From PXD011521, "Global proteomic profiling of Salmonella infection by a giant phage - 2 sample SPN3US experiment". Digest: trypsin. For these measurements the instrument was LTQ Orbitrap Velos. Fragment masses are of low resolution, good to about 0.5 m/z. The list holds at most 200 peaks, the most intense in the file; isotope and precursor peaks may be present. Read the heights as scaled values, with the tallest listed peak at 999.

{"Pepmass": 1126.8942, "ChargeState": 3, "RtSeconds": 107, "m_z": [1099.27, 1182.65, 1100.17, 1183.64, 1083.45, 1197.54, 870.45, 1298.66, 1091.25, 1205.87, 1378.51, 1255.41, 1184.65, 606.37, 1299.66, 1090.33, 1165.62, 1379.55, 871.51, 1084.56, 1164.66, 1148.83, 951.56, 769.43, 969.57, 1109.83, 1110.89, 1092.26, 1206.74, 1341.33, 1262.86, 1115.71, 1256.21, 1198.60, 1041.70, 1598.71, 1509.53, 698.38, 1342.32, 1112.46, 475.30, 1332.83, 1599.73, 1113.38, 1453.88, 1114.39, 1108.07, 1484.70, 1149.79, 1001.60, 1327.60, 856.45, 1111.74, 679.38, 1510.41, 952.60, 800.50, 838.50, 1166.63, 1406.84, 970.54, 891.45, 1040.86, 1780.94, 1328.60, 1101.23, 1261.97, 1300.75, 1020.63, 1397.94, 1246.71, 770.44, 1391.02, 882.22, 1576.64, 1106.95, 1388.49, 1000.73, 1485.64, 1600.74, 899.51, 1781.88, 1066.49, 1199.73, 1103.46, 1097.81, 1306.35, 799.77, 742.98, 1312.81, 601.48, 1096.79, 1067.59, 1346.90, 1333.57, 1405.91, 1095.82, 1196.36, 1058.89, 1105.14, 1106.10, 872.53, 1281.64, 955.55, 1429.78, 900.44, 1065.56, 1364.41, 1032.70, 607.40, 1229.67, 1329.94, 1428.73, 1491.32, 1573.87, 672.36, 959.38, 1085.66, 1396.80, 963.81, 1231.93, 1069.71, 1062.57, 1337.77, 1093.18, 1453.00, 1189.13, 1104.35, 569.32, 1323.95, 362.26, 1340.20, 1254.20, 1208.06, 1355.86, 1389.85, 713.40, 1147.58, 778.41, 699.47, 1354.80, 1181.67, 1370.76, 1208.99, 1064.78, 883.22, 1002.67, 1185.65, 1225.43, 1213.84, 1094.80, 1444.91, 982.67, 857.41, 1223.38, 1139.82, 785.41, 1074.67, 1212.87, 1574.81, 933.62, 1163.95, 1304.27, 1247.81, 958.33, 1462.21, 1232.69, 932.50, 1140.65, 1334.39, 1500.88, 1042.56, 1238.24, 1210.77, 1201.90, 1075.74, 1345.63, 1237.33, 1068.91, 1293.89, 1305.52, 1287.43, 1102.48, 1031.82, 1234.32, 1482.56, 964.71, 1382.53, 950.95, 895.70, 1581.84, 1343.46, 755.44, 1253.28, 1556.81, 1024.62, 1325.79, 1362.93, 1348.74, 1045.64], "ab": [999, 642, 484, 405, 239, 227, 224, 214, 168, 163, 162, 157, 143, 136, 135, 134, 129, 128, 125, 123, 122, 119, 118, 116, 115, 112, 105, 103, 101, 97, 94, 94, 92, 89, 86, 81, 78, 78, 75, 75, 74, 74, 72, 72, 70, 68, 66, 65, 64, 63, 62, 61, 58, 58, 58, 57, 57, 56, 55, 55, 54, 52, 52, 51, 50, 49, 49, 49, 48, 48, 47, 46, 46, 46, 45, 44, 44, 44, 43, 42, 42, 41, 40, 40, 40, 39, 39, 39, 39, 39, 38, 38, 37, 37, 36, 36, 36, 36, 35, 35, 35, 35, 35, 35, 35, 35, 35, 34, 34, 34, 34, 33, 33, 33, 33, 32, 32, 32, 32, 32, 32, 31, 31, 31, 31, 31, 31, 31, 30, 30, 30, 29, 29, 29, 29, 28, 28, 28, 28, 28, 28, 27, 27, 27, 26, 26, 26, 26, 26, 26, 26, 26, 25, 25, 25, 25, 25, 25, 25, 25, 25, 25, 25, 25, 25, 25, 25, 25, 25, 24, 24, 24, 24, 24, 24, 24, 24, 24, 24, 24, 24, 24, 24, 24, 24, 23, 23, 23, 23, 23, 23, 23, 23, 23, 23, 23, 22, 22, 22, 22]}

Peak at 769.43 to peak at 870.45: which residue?
Taking the difference yields 101.02, in agreement with threonine (T), residue mass 101.05.

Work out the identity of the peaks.
y3 (362.26), y4 (475.30), b6 (569.32), y5 (606.37), y5 M+1 (607.40), b7 (698.38), b7 M+1 (699.47), b8 (755.44), y6 (769.43), y6 M+1 (770.44), b9 (856.45), b9 M+1 (857.41), y7 (870.45), y7 M+1 (871.51), b10-18 or y8-18 (951.56), y8 or b10 (969.57), y9 or b11 (1083.45), y19^2 (1099.27), y20^2 or b22^2 (1148.83), b12-18 (1164.66), b12-17 (1165.62), b12-17 M+1 (1166.63), b12 (1182.65), b12 M+1 (1183.64), y10 (1197.54), y10 M+1 (1198.60), y21^2 or b23^2 (1205.87), b24^2 (1255.41), y11 (1298.66), y11 M+1 (1299.66), y24^2 (1341.33), y12 (1484.70), y12 M+1 (1485.64), y13 (1598.71), y13 M+1 (1599.73), b18 (1780.94)

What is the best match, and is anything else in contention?
AVVEGLEGTLNVPVSDTVNWTNNVTYMLQSK
Probability correct: 0.99

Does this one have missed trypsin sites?
None.

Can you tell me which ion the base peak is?
That peak, m/z 1099.27, is y19^2: the last 19 residues (PVSDTVNWTNNVTYMLQSK), charge 2+.

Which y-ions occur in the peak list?
y3, y4, y5, y6, y7, y10, y11, y12, y13, y19 and y24.